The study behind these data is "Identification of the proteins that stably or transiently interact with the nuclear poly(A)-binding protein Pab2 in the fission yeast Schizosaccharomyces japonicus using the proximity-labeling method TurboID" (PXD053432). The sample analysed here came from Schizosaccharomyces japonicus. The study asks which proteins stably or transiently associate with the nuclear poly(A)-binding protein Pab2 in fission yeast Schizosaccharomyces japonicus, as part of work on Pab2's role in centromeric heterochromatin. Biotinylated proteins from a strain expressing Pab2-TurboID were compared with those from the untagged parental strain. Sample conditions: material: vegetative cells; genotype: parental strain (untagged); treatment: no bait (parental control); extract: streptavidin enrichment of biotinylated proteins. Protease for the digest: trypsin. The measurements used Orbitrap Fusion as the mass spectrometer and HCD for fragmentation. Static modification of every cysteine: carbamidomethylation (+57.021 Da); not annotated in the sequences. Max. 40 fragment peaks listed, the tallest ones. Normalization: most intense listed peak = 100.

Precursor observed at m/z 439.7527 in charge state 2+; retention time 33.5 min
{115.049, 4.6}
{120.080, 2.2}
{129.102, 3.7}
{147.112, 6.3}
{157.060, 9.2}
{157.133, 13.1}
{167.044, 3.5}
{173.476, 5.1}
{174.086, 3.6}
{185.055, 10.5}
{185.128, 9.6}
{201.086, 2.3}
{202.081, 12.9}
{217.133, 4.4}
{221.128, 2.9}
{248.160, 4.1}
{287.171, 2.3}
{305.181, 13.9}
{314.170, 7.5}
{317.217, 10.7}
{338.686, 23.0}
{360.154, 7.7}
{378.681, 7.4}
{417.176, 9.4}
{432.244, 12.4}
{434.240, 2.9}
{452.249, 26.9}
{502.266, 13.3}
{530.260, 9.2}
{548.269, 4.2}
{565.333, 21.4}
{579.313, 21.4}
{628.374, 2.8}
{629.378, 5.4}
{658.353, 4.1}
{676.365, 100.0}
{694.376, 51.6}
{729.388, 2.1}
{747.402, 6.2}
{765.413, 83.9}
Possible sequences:
1. IAEIFGTK - 99%
Mods: none; Chemical formula: C41H67N9O12; Calculated monoisotopic mass: 877.4909 Da; Explained intensity: 70%; Cleavages seen: 7 of 7; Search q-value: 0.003; Specificity: one end was not made by the enzyme; Residues the ladder does not order: none
Assignments:
120.080 F immonium
129.102 y1-H2O
147.112 y1
157.133 a2
185.128 b2
201.086 AE internal
248.160 y2
287.171 y3-H2O
305.181 y3
314.170 b3
338.686 y6-H2O++
434.240 y4-H2O
452.249 y4
565.333 y5
676.365 y6-H2O
694.376 y6
747.402 y7-H2O
765.413 y7